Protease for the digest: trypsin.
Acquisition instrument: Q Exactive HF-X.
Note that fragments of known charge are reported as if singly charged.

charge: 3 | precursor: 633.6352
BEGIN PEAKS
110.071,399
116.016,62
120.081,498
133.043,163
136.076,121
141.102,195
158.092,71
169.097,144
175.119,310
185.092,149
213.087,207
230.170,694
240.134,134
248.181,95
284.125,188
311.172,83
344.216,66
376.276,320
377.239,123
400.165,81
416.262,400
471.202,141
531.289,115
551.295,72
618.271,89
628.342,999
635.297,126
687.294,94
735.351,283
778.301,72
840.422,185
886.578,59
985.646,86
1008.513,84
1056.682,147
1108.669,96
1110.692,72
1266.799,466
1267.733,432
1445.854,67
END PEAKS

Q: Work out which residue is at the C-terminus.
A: Arginine, symbol R.

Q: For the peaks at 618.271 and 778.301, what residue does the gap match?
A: The peaks are 160.030 apart, matching cysteine (C) with carbamidomethylation with residue mass 160.031.

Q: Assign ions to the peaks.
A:
120.081,immonium F
133.043,immonium C(cam)
141.102,a2
158.092,y1-NH3
169.097,b2
175.119,y1
185.092,int PD-CO
213.087,int PD
240.134,b3
284.125,int APD
311.172,b4
400.165,int PAAC(cam)
416.262,y4
471.202,b5
531.289,y5
618.271,b6
628.342,y6
778.301,b7
840.422,y8
1008.513,y10

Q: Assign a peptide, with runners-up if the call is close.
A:
  APAAC(cam)FC(cam)IPAPDPDAVAR: almost certain, 99%

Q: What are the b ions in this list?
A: b2, b3, b4, b5, b6 and b7.

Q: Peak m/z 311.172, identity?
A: m/z 311.172 is identified as b4, representing the first 4 residues (APAA), charge 1+.

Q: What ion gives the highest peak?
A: The identity of the m/z 628.342 peak is y6: the last 6 residues (PDAVAR), charge 1+.